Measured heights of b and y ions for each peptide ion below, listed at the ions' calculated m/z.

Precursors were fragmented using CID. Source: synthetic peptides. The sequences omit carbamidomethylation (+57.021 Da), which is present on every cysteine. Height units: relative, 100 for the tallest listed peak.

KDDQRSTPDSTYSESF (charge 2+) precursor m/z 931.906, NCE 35
359.156 28% = b3
382.161 1% = y3
469.193 7% = y4
487.215 2% = b4
522.241 2% = b9^2+
565.757 4% = b10^2+
616.281 7% = b11^2+
632.256 6% = y5
643.316 9% = b5
688.802 12% = y12^2+
697.813 13% = b12^2+
730.348 6% = b6
733.304 6% = y6
741.329 7% = b13^2+
752.831 4% = y13^2+
805.850 56% = b14^2+
810.345 6% = y14^2+
820.336 73% = y7
831.396 61% = b7
849.366 93% = b15^2+
935.363 1% = y8
1032.416 47% = y9
1043.475 100% = b9
1130.507 9% = b10
1133.463 4% = y10
1220.495 5% = y11
1231.555 11% = b11
1376.596 7% = y12
1394.618 19% = b12
1481.650 3% = b13
1504.655 51% = y13
1610.693 1% = b14
1619.682 15% = y14
1697.725 1% = b15
1734.709 8% = y15

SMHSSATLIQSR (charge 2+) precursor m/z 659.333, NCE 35
219.080 1% = b2
262.151 3% = y2
356.139 13% = b3
359.216 1% = y6^2+
390.210 9% = y3
408.189 1% = b8^2+
443.171 10% = b4
481.767 1% = y9^2+
503.294 17% = y4
530.203 4% = b5
550.296 100% = y10^2+
601.240 8% = b6
615.817 3% = y11^2+
616.378 8% = y5
702.288 5% = b7
717.425 17% = y6
788.462 17% = y7
815.372 6% = b8
875.495 25% = y8
928.456 9% = b9
962.527 44% = y9
1056.514 3% = b10
1099.585 4% = y10
1143.546 1% = b11

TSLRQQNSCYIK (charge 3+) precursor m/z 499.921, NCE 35
147.113 1% = y1
189.087 9% = b2
212.134 1% = y3^2+
260.197 1% = y2
292.149 1% = y4^2+
293.669 1% = b5^2+
302.171 3% = b3
335.665 1% = y5^2+
357.698 3% = b6^2+
392.687 2% = y6^2+
414.720 6% = b7^2+
423.260 1% = y3
456.716 1% = y7^2+
458.236 5% = b8^2+
458.272 5% = b4
520.745 2% = y8^2+
538.251 1% = b9^2+
583.291 6% = y4
586.331 2% = b5
598.796 11% = y9^2+
619.783 1% = b10^2+
655.338 100% = y10^2+
670.323 9% = y5
676.325 2% = b11^2+
698.854 22% = y11^2+
714.389 1% = b6
784.366 7% = y6
828.432 1% = b7
912.424 1% = y7
915.464 1% = b8
1040.483 1% = y8
1075.495 1% = b9
1238.558 1% = b10

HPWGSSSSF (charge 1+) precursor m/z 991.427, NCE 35
340.150 1% = y3
421.198 3% = b3
427.182 1% = y4
478.220 1% = b4
514.214 2% = y5
565.252 1% = b5
571.236 1% = y6
652.284 1% = b6
739.316 7% = b7
757.315 100% = y7
826.348 5% = b8
854.368 33% = y8

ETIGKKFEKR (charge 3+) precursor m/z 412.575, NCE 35
152.111 1% = y2^2+
175.119 9% = y1
216.632 1% = y3^2+
231.098 3% = b2
290.166 12% = y4^2+
303.214 9% = y2
329.200 1% = b6^2+
344.182 1% = b3
354.214 9% = y5^2+
401.203 100% = b4
402.734 1% = b7^2+
418.261 2% = y6^2+
432.257 3% = y3
446.772 20% = y7^2+
467.256 2% = b8^2+
503.314 26% = y8^2+
529.298 1% = b5
531.303 10% = b9^2+
553.838 5% = y9^2+
579.325 4% = y4
657.393 1% = b6
707.420 1% = y5
835.515 1% = y6
933.504 1% = b8